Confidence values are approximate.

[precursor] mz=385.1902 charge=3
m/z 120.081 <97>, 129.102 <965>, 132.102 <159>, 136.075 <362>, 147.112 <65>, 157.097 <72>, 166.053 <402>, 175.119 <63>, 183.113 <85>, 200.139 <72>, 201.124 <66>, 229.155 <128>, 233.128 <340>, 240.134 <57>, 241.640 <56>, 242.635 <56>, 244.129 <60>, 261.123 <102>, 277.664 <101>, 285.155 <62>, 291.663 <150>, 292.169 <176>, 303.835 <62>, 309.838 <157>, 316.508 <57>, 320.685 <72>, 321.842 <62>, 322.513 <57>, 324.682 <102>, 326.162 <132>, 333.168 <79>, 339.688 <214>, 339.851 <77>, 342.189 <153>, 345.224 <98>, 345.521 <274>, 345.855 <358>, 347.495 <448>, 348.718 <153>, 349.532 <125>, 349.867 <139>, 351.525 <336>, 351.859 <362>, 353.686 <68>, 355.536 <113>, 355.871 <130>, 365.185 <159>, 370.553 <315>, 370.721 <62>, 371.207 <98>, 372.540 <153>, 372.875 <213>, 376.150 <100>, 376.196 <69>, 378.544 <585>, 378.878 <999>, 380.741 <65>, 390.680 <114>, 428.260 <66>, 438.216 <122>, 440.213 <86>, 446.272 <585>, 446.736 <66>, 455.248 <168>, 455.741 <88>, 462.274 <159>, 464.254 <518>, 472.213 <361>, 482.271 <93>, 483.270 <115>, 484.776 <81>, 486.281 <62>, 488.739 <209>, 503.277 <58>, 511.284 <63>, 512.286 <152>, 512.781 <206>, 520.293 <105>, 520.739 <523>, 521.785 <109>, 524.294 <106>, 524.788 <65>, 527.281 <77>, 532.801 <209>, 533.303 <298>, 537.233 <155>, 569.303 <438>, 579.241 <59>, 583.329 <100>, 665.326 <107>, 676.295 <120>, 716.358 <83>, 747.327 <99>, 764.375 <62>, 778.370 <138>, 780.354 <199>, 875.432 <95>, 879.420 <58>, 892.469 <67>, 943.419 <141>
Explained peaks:
520.739 y9 2+
347.495 y9 3+
166.053 y1
136.075 imm(Y)
472.213 y8 2+
488.739 y9-CH4SO 2+
780.354 y7
365.185 y3
537.233 y5
943.419 y8
390.680 y7 2+
665.326 y6
440.213 y8-CH4SO 2+
716.358 y7-CH4SO
333.168 y6 2+
879.420 y8-CH4SO
Proposed sequence: IPYDKGDAKM[+15.9949]
Assignment confidence: 0.99
PTMs: oxidation on M10
Chemical formula: C50H80N12O17S
Precursor error: +0.2 ppm
Share of listed intensity explained: 20%
Cleavages seen: 7 of 9
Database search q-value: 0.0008
Organism: Homo sapiens
Precursor neutral mass: 1152.549 Da
Residues the ladder does not order: G6-D7, A8-K9

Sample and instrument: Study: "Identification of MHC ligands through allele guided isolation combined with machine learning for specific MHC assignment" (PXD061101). This one is from Homo sapiens. Sample conditions: strain: LP-1; material: cell line MHC class I immunopeptides; extract: 50% acetonitrile C18 elution. The spectra come from peptides that were not subjected to protease digestion. Fragmentation: HCD; instrument: Q Exactive.